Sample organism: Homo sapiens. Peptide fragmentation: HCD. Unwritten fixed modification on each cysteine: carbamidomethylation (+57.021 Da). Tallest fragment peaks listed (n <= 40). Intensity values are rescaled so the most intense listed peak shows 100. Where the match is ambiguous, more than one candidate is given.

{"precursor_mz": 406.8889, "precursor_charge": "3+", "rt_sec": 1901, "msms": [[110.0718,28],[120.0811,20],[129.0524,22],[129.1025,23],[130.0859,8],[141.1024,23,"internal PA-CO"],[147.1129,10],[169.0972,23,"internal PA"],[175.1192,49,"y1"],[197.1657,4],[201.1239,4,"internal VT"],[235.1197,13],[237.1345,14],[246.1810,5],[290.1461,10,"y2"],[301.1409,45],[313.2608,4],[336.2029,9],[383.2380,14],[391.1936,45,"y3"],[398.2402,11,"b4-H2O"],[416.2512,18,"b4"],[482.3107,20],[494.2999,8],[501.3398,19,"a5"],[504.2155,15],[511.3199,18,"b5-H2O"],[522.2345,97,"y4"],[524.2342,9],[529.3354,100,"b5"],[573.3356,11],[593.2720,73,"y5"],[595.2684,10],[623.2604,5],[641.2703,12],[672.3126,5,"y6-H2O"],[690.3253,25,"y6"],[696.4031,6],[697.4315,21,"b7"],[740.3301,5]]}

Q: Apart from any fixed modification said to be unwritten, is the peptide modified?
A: Nope.

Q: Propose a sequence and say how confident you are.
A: KVTSLPAMTDR
Chance of being right: 99%

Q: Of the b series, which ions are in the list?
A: b4, b5 and b7.

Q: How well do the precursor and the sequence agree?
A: Calculation gives m/z 406.8885, hence an error of +0.9 ppm.